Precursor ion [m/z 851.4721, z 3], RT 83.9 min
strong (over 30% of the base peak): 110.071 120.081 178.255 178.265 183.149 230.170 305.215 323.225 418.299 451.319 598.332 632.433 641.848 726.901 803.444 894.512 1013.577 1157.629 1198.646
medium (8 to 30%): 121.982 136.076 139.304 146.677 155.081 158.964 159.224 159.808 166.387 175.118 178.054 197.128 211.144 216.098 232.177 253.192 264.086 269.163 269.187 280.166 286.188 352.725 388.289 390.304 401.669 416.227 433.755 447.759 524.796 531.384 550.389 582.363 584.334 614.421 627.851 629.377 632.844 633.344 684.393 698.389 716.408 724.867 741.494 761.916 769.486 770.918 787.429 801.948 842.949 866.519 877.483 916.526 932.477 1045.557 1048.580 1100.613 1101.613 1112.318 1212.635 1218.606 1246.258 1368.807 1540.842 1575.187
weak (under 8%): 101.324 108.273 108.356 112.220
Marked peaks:
286.19  y2 +PR[Methyl]
629.38  y5 +PVF
716.41  y6 +S
803.44  y7 +S
916.53  y8 +L
1013.58  y9 +P
1100.61  y10 +S
1157.63  y11 +G
894.51  b6
447.76  b6^2
1048.58  b8 +PG
524.80  b8^2
598.33  b9^2 +F
641.85  b10^2 +S
698.39  b11^2 +L
726.90  b12^2 +G
269.16  y2-NH3
416.23  y3-NH3
877.48  b6-NH3
632.84  b10-H2O^2
866.52  a6
120.08  imm(F)
305.22  intact tag
633.34  b10-H2O^2 13C
1101.61  y10 13C
Sequence: [TMTpro]-RTFGGAPGFSLGSPLSSPVFPR[Methyl] - 65% or other - 35%

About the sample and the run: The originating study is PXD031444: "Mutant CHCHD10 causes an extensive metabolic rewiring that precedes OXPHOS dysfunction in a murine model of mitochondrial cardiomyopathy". Source organism: Mus musculus. The proteins had been digested by trypsin. MS instrument: Orbitrap Fusion Lumos | fragmentation: HCD.